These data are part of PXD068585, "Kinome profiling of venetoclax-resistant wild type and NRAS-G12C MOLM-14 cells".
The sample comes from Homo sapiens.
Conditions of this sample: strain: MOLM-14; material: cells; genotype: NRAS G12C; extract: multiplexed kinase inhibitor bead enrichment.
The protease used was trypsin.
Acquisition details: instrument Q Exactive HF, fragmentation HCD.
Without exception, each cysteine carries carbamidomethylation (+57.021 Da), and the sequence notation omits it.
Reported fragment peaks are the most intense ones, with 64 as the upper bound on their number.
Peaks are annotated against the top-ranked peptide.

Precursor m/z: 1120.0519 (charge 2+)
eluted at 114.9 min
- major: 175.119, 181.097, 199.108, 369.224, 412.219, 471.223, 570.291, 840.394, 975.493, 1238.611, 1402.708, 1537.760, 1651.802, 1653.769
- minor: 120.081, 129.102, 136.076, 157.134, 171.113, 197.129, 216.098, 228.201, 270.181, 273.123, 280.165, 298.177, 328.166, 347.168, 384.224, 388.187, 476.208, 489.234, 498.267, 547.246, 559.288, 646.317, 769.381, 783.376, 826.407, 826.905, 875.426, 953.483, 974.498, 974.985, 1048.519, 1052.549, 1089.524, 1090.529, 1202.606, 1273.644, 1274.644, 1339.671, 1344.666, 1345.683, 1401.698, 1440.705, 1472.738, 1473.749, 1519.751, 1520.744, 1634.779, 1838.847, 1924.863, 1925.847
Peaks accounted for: y1 +R = 175.119; y3 +GD = 347.168; y4 +E = 476.208; y5 +A = 547.246; y6 +V = 646.317; y7 +H = 783.376; y8 +G = 840.394; y9 +I = 953.483; y10 +V = 1052.549; y12 +GE = 1238.611; y13 +T = 1339.671; y14 +T = 1440.705; y15 +P = 1537.760; y15++ = 769.381; y16 +N = 1651.802; y16++ = 826.407; y19++ +PTV = 974.985; y20++ +F = 1048.519; b3 +[+42.0106]-TFP = 388.187; b4 +T = 489.234; b19++ = 975.493; y15-H2O = 1519.751; y15-NH3 = 1520.744; y16-NH3 = 1634.779; b2-H2O = 273.123; b4-H2O = 471.223; b5-H2O = 570.291; internal IG = 171.113; internal PT-H2O = 181.097; internal PT = 199.108; internal VIG = 270.181; internal PTV-H2O = 280.165; internal PTV = 298.177; internal PTVN = 412.219; immonium F = 120.081; y16++ iso1 = 826.905
Shortlist: {"[+42.0106]-TFPTVNPTTGEVIGHVAEGDR": "90%"}
Mods: acetylation on the N-terminus | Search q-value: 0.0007 | Species: Homo sapiens | Measured neutral mass: 2238.089 Da